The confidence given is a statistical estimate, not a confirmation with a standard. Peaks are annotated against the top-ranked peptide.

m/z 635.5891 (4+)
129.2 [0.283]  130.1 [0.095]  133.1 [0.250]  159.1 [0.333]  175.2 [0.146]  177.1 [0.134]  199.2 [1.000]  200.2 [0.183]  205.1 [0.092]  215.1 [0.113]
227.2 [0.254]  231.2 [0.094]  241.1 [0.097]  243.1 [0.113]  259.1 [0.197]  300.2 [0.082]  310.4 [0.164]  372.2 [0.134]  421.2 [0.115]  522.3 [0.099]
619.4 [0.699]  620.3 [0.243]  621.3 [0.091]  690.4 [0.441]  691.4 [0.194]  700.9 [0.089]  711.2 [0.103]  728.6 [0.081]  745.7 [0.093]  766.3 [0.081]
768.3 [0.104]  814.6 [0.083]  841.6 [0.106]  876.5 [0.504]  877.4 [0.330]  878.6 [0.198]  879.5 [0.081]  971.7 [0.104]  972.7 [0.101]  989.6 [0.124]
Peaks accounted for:
175.2,y1
421.2,y3
522.3,y4
619.4,y5
310.4,y5^2
690.4,y6
876.5,y7
989.6,y8
745.7,y13^2
971.7,y16^2
227.2,b2
199.2,a2
159.1,immonium W
620.3,y5 M+1
691.4,y6 M+1
877.4,y7 M+1
Rank 1: LIEELWEHTVGDKLWAPTFVR (prob. 99%)
Modified residues: none
Formula: C120H179N29O32
Matched intensity: 62%
Bonds covered: 10 of 20
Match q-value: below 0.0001
Neutral mass: 2538.327 Da

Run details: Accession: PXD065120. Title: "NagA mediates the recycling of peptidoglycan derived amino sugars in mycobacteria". Taxon: Mycolicibacterium smegmatis. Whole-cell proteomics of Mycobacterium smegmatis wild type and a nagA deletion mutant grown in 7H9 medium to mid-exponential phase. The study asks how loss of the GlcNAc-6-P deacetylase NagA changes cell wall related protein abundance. Experimental condition: material: whole cells; medium: Middlebrook 7H9; time: mid-exponential phase (OD600 0.8); genotype: nagA deletion mutant. Proteins were cut into peptides with trypsin. The instrument was Orbitrap Fusion. Fragment m/z values are accurate only to about 0.5.